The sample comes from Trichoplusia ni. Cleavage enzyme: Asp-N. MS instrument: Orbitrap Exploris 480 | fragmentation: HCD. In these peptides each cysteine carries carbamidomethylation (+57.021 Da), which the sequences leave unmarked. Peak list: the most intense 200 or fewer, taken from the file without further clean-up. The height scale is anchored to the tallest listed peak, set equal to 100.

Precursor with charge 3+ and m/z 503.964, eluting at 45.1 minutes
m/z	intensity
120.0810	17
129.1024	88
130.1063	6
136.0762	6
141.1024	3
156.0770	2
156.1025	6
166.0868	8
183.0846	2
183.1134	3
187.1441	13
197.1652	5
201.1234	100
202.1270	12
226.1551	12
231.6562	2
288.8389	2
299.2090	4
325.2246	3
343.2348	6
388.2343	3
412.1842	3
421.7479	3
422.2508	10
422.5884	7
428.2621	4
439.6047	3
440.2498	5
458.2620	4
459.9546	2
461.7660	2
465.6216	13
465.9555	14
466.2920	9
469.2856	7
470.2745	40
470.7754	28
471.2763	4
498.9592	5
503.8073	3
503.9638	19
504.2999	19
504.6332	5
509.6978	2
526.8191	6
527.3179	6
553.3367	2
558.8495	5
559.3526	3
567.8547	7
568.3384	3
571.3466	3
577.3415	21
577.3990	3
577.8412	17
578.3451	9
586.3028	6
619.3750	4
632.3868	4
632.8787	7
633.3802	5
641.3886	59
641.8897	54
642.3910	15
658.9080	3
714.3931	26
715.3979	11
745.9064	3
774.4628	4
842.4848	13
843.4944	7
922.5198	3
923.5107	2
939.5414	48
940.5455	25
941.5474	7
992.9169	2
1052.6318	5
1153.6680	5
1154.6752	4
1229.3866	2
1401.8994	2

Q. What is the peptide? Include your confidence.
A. DIKTLPKKRTYF - 0.99

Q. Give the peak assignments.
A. 201.12 [a2]; 641.39 [y10++]; 641.89 [y10++ M+1]; 939.54 [y7]; 470.27 [y7++]; 470.78 [y7++ M+1]; 714.39 [y5]; 940.55 [y7 M+1]; 577.34 [y9++]; 504.30 [p+++ M+1]; 503.96 [p+++]; 577.84 [y9++ M+1]; 120.08 [immonium F]; 642.39 [y10++ M+2]; 465.96 [y11+++ M+1]; 465.62 [y11+++]; 842.48 [y6]; 226.16 [int PK]; 202.13 [a2 M+1]; 715.40 [y5 M+1]; 578.35 [y9++ M+2]; 466.29 [y11+++ M+2]; 166.09 [y1]; 632.88 [y10-NH3++]; 843.49 [y6 M+1]; 941.55 [y7 M+2]; 343.23 [int IKT]; 526.82 [y8++]; 136.08 [immonium Y]; 527.32 [y8++ M+1]; 586.30 [y4]; 1153.67 [y9]; 1052.63 [y8]; 633.38 [y10-NH3++ M+1]; 504.63 [p+++ M+2]; 440.25 [b4-H2O]; 774.46 [int PKKRTY]; 1154.68 [y9 M+1]; 471.28 [y7++ M+2]; 458.26 [b4]; 632.39 [y10-H2O++]; 571.35 [b5]; 922.52 [y7-NH3]; 325.22 [int IKT-H2O]; 412.18 [y3-H2O]; 568.34 [y9-H2O++]; 421.75 [y6++]; 553.34 [b5-H2O]; 461.77 [y7-NH3++]